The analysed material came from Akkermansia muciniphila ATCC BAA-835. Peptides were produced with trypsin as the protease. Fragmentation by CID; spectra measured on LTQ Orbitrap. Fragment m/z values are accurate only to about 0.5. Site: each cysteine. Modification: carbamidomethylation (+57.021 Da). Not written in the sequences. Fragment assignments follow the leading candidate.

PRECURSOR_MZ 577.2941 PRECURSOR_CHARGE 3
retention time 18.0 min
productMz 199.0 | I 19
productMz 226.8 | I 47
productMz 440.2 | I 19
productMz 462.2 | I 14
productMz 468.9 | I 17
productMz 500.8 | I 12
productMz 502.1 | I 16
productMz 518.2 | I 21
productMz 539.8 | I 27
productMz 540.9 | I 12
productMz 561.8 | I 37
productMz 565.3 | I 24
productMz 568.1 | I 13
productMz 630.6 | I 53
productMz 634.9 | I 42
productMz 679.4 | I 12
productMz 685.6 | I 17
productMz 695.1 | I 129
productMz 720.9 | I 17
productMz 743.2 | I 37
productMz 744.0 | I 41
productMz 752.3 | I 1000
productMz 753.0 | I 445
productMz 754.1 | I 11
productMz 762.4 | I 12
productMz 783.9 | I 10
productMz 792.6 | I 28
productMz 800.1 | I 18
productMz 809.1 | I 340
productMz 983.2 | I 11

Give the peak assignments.
- 752.3: y13^2
- 809.1: y14^2
- 695.1: y12^2
- 630.6: y11^2
- 634.9: b11^2
- 743.2: y13-18^2
- 792.6: b14^2
- 565.3: y10^2
- 762.4: y7

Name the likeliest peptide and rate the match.
ILDEMQTHKGDTTLK
How sure: very likely, 90%

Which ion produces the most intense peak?
m/z 752.3: y13^2, the last 13 residues (DEMQTHKGDTTLK), charge 2+.

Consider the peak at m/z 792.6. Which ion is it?
mz=792.6; ion=b14^2; description=the first 14 residues (ILDEMQTHKGDTTL), charge 2+

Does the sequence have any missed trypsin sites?
missed=1; after K9.

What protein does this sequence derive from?
Bifunctional purine biosynthesis protein PurH (purH, B2URE6), residues 154 to 168.